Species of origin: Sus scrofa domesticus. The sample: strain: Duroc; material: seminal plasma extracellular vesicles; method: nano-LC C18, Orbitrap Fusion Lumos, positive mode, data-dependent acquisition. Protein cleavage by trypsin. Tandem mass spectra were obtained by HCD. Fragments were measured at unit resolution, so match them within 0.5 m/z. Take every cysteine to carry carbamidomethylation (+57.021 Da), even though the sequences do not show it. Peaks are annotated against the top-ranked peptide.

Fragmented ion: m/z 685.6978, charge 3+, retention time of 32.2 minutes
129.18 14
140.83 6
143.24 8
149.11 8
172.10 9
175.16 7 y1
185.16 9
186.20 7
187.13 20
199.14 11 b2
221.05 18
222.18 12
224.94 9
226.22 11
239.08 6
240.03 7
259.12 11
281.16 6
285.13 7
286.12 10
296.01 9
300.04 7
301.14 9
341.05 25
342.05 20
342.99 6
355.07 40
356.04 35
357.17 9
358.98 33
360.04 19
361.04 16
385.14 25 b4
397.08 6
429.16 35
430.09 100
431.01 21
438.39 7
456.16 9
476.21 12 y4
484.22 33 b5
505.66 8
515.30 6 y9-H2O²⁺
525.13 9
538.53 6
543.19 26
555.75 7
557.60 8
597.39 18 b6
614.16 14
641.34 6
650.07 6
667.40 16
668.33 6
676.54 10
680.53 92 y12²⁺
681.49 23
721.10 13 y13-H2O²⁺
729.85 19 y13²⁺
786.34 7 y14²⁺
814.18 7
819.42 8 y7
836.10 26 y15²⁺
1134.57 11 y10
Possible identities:
* [Gln->pyro-Glu]-QSGEVLVPKSDLQSKDSVR: 99%
Modified residues: cyclisation to pyroglutamate on the N-terminus
Formula: C87H147N25O32
Theoretical neutral mass: 2054.0644 Da
Precursor mass error: +3.5 ppm
Intensity explained: 28%
Precursor neutral mass: 2054.072 Da
Order not shown by the fragments: Q1-S2, G3-E4, P8-K9, S10-L12, Q13-K15, D16-V18